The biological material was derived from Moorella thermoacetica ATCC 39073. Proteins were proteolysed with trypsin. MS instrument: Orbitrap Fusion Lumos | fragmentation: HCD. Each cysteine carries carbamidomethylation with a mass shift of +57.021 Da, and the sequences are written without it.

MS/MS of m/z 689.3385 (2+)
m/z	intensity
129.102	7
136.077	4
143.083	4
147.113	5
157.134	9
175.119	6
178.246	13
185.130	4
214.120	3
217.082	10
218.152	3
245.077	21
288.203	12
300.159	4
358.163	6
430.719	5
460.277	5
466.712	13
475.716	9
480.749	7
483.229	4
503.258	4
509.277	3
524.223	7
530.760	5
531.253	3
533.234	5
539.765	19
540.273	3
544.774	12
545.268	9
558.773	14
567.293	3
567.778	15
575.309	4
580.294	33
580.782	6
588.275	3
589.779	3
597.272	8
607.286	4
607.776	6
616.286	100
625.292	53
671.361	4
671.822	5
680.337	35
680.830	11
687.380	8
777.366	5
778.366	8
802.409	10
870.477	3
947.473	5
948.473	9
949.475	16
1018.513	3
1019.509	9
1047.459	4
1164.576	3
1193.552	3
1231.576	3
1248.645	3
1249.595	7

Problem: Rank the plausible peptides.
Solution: AAASQFDGGGLDIR - 90%

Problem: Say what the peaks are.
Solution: {"b2": 143.083, "y1": 175.119, "b3": 214.120, "y2": 288.203, "y10-NH3++": 530.760, "parent-H2O++": 680.337, "parent-NH3++": 680.830, "y7": 687.380, "y8": 802.409, "y9": 949.475, "y11": 1164.576}
Probably co-isolated: DEIAGLSDDEIAK/2 at m/z 688.33, with y1 147.113, y2 218.152, b2 245.077, b3 358.163, y4 460.277, y5 575.309, y7 777.366, y9 947.473, y10 1018.513